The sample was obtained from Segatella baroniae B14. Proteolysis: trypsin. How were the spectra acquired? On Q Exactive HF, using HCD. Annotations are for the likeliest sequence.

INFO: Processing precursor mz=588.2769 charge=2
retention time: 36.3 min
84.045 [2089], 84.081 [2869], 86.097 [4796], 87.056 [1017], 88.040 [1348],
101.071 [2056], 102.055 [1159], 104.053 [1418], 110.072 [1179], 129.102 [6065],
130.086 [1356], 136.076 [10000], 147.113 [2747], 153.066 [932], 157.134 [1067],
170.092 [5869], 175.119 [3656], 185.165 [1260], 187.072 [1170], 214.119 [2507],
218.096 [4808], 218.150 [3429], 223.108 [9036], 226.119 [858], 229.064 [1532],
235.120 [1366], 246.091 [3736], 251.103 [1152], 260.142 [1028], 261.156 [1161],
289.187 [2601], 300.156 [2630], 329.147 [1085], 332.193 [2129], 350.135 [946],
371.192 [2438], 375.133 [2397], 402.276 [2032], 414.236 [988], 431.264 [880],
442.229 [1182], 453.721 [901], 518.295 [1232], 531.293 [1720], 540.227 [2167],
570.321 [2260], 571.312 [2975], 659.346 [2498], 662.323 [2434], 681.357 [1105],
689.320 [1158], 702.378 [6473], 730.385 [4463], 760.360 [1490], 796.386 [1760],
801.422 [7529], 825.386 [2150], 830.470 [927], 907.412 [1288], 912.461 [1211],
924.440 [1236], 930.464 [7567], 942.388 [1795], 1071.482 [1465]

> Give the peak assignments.
immonium E-H2O at 84.045 | immonium L/I at 86.097 | a(1) at 87.056 | immonium Q at 101.071 | immonium E at 102.055 | immonium M at 104.053 | y(1) at 175.119 | a(2) at 218.096 | b(2)-NH3 at 229.064 | b(2) at 246.091 | AQE internal at 329.147 | b(3) at 375.133 | y(4) at 531.293 | y(5) at 659.346 | y(6) at 730.385 | y(7) at 801.422 | y(8)-H2O at 912.461 | y(8) at 930.464

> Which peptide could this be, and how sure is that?
  NMEAAQENLR [high, 99%]

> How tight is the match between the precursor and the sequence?
By calculation the m/z is 588.2773, which means an error of -0.7 ppm.

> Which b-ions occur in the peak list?
b2 and b3.

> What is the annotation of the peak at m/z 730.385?
m/z 730.385 is y(6): the last 6 residues (AQENLR), charge 1+.